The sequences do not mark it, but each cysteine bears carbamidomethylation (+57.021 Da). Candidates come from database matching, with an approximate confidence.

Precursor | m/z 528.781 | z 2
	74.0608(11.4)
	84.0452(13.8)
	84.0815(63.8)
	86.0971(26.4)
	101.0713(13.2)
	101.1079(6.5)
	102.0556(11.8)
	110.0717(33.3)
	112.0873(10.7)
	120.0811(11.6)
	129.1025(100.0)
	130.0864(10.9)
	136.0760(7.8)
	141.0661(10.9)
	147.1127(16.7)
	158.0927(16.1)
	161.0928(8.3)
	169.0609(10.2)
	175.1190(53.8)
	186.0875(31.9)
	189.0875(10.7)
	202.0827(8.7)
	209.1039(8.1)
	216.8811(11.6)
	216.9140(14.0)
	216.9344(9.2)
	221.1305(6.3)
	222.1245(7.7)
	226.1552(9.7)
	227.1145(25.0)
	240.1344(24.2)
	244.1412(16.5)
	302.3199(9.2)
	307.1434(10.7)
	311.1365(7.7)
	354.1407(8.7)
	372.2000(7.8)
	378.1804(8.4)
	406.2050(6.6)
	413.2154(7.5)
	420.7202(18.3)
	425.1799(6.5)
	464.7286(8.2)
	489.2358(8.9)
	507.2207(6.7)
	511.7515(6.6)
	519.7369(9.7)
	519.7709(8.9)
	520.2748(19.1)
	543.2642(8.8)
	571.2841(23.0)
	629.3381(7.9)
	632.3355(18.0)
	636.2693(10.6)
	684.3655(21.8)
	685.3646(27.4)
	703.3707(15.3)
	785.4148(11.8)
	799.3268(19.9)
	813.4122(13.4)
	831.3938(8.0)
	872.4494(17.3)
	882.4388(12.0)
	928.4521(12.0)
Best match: SRQPVGAGER 0.90
Formula: C42H73N17O15; Calculated monoisotopic mass: 1055.5472 Da; Share of listed intensity explained: 28%; Backbone bonds with an ion: 4 of 9; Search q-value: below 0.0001; Observed mass: 1055.547 Da
Ions assigned: immonium E-18 84.0452, immonium Q 101.0713, immonium E 102.0556, immonium R-17 112.0873, y1-17 158.0927, y1 175.1190, b2-17 227.1145, b2 244.1412, b3 372.2000, y5 489.2358, parent-18^2+ 519.7709, parent-17^2+ 520.2748, y6-17 571.2841, y7 685.3646, y8 813.4122, b9 882.4388
Looks chimeric with: ANSTISAHEK (2+), giving y1 147.1127, b2 186.0875, y3 413.2154, y6 684.3655, y7 785.4148, y8 872.4494

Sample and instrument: Taxonomy: Giardia duodenalis assemblage B. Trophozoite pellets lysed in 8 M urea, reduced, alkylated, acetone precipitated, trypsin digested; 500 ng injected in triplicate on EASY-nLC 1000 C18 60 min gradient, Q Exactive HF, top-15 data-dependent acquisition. The sample: strain: WBC6; material: trophozoites; genotype: wild type (untransfected); medium: modified TYI-S-33. Protein digestion was performed with trypsin. Spectra from Q Exactive HF, fragmentation method HCD.